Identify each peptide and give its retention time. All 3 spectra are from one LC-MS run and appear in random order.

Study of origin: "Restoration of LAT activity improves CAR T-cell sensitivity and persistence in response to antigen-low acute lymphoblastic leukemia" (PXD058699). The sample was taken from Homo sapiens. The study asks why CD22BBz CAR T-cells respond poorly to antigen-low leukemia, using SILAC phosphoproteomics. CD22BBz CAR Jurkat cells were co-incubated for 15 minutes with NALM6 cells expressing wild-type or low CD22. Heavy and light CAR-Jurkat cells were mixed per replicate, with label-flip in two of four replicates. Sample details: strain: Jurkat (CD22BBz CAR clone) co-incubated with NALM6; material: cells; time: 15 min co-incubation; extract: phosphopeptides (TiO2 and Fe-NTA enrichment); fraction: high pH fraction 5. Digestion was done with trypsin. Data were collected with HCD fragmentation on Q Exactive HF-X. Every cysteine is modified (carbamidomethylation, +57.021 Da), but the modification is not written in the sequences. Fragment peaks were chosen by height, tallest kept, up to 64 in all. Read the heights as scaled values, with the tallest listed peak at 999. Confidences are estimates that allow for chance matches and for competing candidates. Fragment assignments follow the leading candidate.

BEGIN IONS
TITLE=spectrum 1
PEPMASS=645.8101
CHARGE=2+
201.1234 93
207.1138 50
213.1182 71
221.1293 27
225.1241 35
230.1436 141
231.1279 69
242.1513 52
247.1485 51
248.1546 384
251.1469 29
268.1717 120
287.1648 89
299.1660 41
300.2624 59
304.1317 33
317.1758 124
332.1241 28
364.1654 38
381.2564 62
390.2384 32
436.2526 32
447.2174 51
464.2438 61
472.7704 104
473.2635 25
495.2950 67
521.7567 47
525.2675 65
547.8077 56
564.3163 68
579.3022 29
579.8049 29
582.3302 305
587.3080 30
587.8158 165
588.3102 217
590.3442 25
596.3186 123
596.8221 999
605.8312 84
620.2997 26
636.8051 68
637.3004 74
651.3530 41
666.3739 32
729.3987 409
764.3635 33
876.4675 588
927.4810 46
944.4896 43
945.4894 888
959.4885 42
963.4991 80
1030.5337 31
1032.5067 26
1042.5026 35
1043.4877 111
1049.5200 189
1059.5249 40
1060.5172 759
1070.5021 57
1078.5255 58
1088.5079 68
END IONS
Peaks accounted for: 201.1234 int IS; 230.1436 b2-H2O; 231.1279 b2-NH3; 248.1546 b2; 251.1469 y2-NH3; 268.1717 y2; 317.1758 b3-H3PO4; 381.2564 y3; 464.2438 b4-H3PO4; 495.2950 y4; 564.3163 y5-H2O; 582.3302 y5; 596.8221 precursor-H3PO4 2+; 636.8051 precursor-H2O 2+; 637.3004 precursor-NH3 2+; 729.3987 y6; 876.4675 y7; 945.4894 y8-H3PO4; 1060.5172 y9-H3PO4
Proposed peptide: K[Label:2H(4)]DS[Phospho]FFSNISR[Label:13C(6)] 0.99
Eluted at 61.5 min

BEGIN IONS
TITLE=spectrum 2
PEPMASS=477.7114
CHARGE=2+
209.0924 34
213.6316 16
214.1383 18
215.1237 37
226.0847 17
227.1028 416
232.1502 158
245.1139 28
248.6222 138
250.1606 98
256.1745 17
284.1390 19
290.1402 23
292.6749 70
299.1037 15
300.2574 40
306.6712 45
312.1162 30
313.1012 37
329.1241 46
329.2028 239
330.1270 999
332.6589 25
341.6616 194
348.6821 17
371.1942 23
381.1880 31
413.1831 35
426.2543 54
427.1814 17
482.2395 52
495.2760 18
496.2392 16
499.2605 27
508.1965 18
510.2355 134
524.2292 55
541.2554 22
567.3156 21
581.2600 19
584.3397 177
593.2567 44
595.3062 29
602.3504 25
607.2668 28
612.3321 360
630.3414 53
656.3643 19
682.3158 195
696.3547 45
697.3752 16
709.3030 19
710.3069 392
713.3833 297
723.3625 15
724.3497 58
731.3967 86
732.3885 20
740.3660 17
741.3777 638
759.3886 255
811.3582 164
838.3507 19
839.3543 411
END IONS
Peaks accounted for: 213.6316 b4-H3PO4 2+; 227.1028 y2-H2O; 232.1502 b2-H3PO4; 245.1139 y2; 284.1390 int PW; 306.6712 b5-H3PO4 2+; 312.1162 b2-H2O; 313.1012 b2-NH3; 329.2028 b3-H3PO4; 330.1270 b2; 371.1942 b6-H3PO4 2+; 413.1831 y3-H2O; 426.2543 b4-H3PO4; 427.1814 b3; 496.2392 a4; 510.2355 y4-H2O; 524.2292 b4; 612.3321 b5-H3PO4; 682.3158 a5; 710.3069 b5; 741.3777 b6-H3PO4; 811.3582 a6; 839.3543 b6
Proposed peptide: R[Label:13C(6)]S[Phospho]PPWEP 0.99
Eluted at 54.9 min

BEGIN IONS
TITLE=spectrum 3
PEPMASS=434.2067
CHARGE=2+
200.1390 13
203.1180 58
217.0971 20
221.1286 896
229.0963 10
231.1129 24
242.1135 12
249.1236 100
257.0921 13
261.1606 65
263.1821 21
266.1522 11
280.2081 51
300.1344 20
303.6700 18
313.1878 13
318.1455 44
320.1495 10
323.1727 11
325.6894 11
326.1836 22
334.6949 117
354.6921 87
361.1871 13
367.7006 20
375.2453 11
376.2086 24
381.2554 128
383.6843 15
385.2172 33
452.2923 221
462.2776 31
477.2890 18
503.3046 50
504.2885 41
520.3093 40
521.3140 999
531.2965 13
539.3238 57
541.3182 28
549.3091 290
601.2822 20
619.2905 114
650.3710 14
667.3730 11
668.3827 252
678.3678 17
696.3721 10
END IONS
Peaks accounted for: 221.1286 a2; 231.1129 b2-H2O; 249.1236 b2; 261.1606 y5-H3PO4 2+; 263.1821 y2-NH3; 280.2081 y2; 318.1455 b3-H3PO4; 334.6949 y6-H3PO4 2+; 381.2554 y3; 383.6843 y6 2+; 385.2172 precursor-H3PO4 2+; 452.2923 y4; 521.3140 y5-H3PO4; 601.2822 y5-H2O; 619.2905 y5; 668.3827 y6-H3PO4
Proposed peptide: TFS[Phospho]ATVR[Label:13C(6)] 0.99
Eluted at 38.4 min